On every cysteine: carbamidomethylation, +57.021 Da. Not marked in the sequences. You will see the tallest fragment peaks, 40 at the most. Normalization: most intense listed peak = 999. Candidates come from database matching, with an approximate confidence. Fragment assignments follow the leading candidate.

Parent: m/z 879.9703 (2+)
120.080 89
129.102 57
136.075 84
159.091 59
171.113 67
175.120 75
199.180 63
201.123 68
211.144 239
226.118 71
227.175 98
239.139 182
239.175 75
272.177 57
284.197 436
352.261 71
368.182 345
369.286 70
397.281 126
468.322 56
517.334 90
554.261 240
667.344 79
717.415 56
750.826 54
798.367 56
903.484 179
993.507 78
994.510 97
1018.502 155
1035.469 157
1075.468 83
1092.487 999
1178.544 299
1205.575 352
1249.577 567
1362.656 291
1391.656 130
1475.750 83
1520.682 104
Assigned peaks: y5 at 517.33; y7 +AE at 717.42; y9 +GE at 903.48; y10 +D at 1018.50; y11 +C at 1178.54; y12 +A at 1249.58; y13 +L at 1362.66; y14 +L at 1475.75; b2 +GL at 171.11; b3 +L at 284.20; b4 +L at 397.28; y1-18 at 129.10; a4 at 369.29
Putative peptide: GLLLLACDGEAEGSLLK [almost certain]
Molecular formula: C76H131N19O26S
Mass error: +1.5 ppm
Share of listed intensity explained: 38%
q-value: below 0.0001
Source protein: Non-specific serine/threonine protein kinase (TGME49_268370, S8F440)
Species: Toxoplasma gondii
Precursor neutral mass: 1757.926 Da
Order taken from the database: G1-L2, G9-E10, A11-E12, G13-K17

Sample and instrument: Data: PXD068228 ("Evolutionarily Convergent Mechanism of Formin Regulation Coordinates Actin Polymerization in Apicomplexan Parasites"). The specimen is from Toxoplasma gondii ME49. Enzyme used for proteolysis: trypsin. Instrument | Orbitrap Eclipse.